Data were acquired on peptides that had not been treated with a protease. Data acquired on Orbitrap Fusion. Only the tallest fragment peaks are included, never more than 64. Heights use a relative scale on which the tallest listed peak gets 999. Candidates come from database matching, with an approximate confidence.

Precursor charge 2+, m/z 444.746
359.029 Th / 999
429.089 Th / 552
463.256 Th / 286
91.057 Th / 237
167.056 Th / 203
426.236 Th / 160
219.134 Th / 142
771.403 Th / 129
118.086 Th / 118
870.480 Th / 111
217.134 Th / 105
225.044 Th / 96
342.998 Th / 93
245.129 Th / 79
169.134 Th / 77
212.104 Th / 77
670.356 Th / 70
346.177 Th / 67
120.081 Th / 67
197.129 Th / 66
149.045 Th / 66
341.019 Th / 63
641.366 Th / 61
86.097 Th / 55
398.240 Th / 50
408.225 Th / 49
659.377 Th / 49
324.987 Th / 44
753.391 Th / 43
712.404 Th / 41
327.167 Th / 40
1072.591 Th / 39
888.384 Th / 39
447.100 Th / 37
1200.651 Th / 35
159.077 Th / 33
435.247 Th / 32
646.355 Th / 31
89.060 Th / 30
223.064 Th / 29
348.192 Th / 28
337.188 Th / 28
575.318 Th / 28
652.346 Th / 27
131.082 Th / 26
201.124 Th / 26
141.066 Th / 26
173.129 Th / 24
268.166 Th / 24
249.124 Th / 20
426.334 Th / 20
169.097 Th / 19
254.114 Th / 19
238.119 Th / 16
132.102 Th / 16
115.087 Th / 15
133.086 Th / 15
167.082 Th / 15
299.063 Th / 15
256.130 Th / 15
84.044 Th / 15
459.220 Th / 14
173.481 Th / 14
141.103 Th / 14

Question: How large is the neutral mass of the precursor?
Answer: Subtract 1.00728 from the m/z and multiply the result by 2: 887.477 Da.

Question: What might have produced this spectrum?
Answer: ASAPVPFTV (99%)

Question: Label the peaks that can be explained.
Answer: 118.09 [y1], 219.13 [y2], 463.26 [y4], 659.38 [y6], 159.08 [b2], 327.17 [b4], 426.24 [b5], 670.36 [b7], 771.40 [b8], 201.12 [y2-H2O], 348.19 [y3-H2O], 641.37 [y6-H2O], 712.40 [y7-H2O], 141.07 [b2-H2O], 212.10 [b3-H2O], 408.23 [b5-H2O], 652.35 [b7-H2O], 753.39 [b8-H2O], 131.08 [a2], 398.24 [a5], 238.12 [SAP-H2O internal], 256.13 [SAP internal], 268.17 [APV internal], 346.18 [PFT internal], 120.08 [imm(F)]